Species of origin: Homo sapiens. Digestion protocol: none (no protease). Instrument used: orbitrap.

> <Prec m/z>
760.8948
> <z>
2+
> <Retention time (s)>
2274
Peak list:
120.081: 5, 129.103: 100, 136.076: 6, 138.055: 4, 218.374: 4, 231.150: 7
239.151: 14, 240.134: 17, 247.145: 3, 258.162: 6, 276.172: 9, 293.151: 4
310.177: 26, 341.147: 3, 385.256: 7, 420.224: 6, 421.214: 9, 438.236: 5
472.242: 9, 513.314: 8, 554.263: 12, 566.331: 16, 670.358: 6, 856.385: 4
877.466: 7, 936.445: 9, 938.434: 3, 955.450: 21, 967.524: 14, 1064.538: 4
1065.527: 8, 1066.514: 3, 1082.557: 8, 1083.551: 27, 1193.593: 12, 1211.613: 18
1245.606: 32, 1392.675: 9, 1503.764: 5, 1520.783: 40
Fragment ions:
310.18,y2 +KY
438.24,y3 +Q
566.33,y4 +K
967.52,y8
1082.56,y9 +D
1245.61,y10 +Y
1392.68,y11 +F
276.17,b2 +KF
554.26,b4 +YD
856.39,b7 +SNT
955.45,b8 +V
1083.55,b9 +K
1211.61,b10 +Q
670.36,b11²⁺ +K
293.15,y2-NH3
420.22,y3-H2O
421.21,y3-NH3
1064.54,y9-H2O
258.16,b2-H2O
938.43,b8-NH3
1066.51,b9-NH3
1193.59,b10-H2O
1520.78,precursor
385.26,internal-KQK
120.08,imm. F
136.08,imm. Y
Match: KFYDSNTVKQKY
Confidence in the match: 99%
Formula: C70H105N17O21
Share of listed intensity explained: 61%
Bond coverage: 9 of 11
Source protein: Serine/threonine-protein kinase PAK 2 (PAK2, Q13177)
Residues: 128-139
Taxon: Homo sapiens
Residues the ladder does not order: S5-T7